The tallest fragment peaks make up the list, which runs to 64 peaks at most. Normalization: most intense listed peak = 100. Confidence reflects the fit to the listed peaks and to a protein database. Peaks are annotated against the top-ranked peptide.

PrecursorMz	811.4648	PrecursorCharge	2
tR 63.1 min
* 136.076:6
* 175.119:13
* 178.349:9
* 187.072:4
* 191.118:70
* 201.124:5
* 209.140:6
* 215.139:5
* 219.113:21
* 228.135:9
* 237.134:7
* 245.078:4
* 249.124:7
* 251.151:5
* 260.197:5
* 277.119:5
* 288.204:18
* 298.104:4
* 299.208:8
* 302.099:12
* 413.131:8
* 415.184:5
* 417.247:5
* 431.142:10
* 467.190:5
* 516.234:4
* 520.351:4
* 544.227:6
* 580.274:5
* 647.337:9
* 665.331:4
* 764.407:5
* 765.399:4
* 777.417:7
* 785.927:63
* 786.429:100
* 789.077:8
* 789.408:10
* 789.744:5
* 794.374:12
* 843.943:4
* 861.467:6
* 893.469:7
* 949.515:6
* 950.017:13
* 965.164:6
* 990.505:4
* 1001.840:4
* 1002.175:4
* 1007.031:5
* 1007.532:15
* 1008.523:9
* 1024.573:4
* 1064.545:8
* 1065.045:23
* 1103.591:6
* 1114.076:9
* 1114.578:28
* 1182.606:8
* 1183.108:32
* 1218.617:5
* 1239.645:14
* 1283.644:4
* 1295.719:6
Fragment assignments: 260.197 y2 +KL; 520.351 y4 +FL; 1024.573 y8; 1295.719 y11 +SAI; 228.135 b3 +IGG
Sequence: IGGVSAIEEFVFLKL
Match confidence: high
Close rivals: n/a
Monoisotopic mass: 1620.9127 Da | Source protein: D-3-phosphoglycerate dehydrogenase 2, chloroplastic (PGDH2, O04130) | Residues: 610-624 | Precursor neutral mass: 1620.915 Da | Residues whose order the peaks leave open: I1-G3, S5-I7, E8-V11, F12-L13, K14-L15
Looks chimeric with: AFEDADIIHVDDIVDPVRDLETITEELR, charge 4, m/z 810.41; its peaks: 175.119 y1; 219.113 b2; 288.204 y2; 417.247 y3; 647.337 y5; 861.467 y7; 990.505 y8; 1103.591 y9; 1218.617 y10

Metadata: Sample from Arabidopsis thaliana. Protease: trypsin. Instrument: Orbitrap Fusion Lumos (fragmentation by HCD).